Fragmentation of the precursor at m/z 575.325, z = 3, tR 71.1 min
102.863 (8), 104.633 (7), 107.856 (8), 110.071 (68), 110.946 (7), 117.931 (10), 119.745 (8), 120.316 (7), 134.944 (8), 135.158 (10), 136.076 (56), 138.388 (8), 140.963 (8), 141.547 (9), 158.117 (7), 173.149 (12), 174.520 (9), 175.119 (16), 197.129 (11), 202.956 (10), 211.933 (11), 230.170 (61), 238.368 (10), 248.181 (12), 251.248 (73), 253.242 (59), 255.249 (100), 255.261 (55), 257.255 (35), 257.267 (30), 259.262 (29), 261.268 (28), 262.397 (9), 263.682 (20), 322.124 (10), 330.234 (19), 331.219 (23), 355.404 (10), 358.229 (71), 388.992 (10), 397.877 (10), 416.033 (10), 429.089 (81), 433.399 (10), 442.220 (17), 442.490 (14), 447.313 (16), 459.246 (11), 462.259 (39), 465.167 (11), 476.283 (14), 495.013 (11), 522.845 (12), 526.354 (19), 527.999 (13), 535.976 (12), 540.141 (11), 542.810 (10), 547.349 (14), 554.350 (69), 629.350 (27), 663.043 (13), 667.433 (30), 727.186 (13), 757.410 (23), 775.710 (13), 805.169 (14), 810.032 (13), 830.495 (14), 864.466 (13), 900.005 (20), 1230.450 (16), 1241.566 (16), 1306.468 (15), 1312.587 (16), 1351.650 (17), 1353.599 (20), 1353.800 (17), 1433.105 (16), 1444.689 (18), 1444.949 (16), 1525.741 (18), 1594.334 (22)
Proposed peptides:
1. (tmt)-QPVLYHQAVHFR | 0.99
PTMs: a TMT 6/10/11-plex tag on the N-terminus
Chemical formula: C78[13C]4H123N22[15N]O18
Calculated mass: 1722.9521 Da
Explained intensity: 28%
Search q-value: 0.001
Protein: Zgc:85777 (A0A3Q2GKD6)
Location: 834-845
Taxon: Cyprinodon variegatus
Measured neutral mass: 1722.953 Da
Labelled peaks:
110.071 Imm-H
136.076 Imm-Y
175.119 y1
230.170 whole tag
330.234 a1
358.229 b1
442.220 y3-NH3
459.246 y3
526.354 a3
554.350 b3
629.350 y5
667.433 b4
757.410 y6
830.495 b5

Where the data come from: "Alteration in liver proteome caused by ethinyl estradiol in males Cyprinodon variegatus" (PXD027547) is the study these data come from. The analysed material came from Cyprinodon variegatus. Protein digestion was performed with trypsin. Note that the instrument was LTQ Orbitrap Elite.